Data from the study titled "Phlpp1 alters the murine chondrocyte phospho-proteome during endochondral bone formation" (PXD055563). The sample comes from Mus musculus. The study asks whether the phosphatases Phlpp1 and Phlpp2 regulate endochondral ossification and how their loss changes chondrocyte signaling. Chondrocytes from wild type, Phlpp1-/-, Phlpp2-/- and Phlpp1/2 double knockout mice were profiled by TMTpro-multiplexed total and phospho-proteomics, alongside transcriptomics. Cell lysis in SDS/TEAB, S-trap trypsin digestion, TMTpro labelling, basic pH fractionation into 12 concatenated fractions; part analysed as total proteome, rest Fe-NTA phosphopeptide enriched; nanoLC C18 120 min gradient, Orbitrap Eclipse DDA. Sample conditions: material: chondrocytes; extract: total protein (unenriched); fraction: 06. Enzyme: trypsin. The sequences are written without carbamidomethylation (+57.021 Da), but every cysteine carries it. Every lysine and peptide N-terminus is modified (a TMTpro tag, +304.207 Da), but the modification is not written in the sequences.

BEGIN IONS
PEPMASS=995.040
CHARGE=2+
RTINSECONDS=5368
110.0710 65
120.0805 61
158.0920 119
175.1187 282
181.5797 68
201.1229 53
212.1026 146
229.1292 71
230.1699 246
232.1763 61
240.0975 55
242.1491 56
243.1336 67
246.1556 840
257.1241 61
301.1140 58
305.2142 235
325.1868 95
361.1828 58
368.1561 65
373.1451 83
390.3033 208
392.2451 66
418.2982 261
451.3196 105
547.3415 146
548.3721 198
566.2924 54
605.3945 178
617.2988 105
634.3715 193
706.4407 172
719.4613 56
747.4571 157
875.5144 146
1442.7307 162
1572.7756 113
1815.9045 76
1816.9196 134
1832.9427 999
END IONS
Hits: {"LESLQQQLQAANDAR": "99%"}
Modified residues: only the fixed ones | Elemental formula: C77[13C]7H142N24[15N]2O29 | Bonds covered: 9 of 14 | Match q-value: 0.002 | From protein: Nuclear mitotic apparatus protein 1 (Numa1, E9Q7G0) | Residues: 611-625 | Taxon: Mus musculus
What each peak is: y1-17 at 158.0920, y1 at 175.1187, int(SL) at 201.1229, y2-17 at 229.1292, int(LQ) at 242.1491, y2 at 246.1556, int(QQ) at 257.1241, int(AND) at 301.1140, intact tag at 305.2142, y3 at 361.1828, a1 at 390.3033, b1 at 418.2982, b2 at 547.3415, y6 at 617.2988, b3 at 634.3715, a4 at 719.4613, b4 at 747.4571, b5 at 875.5144, y13 at 1442.7307